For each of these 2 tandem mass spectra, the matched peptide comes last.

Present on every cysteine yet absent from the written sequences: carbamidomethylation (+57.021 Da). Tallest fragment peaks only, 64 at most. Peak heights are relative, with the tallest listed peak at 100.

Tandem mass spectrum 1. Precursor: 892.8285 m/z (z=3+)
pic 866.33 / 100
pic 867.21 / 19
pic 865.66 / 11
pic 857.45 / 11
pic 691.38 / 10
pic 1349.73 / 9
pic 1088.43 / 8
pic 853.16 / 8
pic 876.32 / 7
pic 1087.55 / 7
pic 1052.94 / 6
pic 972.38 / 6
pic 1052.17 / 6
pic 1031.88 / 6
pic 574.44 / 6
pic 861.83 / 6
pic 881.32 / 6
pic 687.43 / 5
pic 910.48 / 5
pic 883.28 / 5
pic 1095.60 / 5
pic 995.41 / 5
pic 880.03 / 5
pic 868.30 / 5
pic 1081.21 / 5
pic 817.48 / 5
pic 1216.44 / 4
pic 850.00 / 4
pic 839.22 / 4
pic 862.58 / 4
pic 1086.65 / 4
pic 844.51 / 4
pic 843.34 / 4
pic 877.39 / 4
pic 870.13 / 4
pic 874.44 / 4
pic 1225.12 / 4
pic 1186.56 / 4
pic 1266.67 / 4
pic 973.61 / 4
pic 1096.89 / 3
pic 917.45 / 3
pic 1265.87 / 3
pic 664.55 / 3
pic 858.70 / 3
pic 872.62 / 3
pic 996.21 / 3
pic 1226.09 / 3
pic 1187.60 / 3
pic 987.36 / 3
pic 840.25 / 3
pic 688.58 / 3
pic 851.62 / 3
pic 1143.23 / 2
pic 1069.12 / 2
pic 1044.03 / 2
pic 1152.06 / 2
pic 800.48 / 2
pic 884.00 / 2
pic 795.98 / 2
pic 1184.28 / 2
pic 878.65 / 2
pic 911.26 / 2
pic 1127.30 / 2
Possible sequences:
* NICKVVEVGSKIYVDDGLISLQVK | 0.99
Labelled peaks: 857.45 -> y8, 1349.73 -> y12, 853.16 -> b15^2, 1087.55 -> y10, 574.44 -> y5, 687.43 -> y6, 1081.21 -> y20^2, 843.34 -> b7, 688.58 -> y6 13C, 800.48 -> y7

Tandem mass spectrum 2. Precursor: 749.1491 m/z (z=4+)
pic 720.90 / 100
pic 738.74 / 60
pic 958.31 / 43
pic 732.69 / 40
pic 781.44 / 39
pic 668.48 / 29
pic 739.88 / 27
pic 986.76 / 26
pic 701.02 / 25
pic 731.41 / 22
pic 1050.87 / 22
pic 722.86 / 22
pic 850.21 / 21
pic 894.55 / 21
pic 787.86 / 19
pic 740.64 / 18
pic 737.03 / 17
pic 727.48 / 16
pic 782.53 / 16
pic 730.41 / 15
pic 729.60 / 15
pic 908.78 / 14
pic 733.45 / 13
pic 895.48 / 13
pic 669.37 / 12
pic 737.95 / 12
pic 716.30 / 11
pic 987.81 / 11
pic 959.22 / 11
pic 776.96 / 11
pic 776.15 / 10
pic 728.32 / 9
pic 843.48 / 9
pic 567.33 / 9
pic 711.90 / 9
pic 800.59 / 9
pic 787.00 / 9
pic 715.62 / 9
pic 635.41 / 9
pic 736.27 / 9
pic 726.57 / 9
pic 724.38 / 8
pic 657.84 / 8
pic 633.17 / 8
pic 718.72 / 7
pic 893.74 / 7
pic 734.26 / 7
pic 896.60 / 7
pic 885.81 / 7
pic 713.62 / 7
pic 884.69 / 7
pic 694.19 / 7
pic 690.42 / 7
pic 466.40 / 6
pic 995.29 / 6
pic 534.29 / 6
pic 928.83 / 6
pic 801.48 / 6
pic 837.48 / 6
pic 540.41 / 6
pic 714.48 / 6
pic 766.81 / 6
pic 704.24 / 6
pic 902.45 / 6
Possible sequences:
* DRPHEGTRPVHAVFVSEGKILTTGFSR | 0.99
Labelled peaks: 738.74 -> b20^3, 958.31 -> b17^2, 781.44 -> y7, 668.48 -> y6, 986.76 -> b18^2, 1050.87 -> b19^2, 850.21 -> b15^2, 894.55 -> y8, 782.53 -> y7 13C, 895.48 -> y8 13C, 669.37 -> y6 13C, 567.33 -> y5, 800.59 -> b14^2, 635.41 -> b5, 893.74 -> b16^2, 466.40 -> y4, 540.41 -> y10^2

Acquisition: The sample was taken from Mus musculus. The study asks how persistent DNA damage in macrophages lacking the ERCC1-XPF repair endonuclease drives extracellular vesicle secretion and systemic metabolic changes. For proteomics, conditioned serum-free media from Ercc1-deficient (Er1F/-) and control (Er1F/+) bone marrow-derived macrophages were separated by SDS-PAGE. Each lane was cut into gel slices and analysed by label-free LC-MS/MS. The sample: run type: fraction series; material: bone marrow-derived macrophage conditioned medium; medium: serum-free medium; time: 24 hours culture; extract: SDS-PAGE gel slices, in-gel trypsin digest. Peptides were produced with trypsin as the protease. The spectra were recorded on LTQ Orbitrap. Fragment tolerance: 0.5 m/z.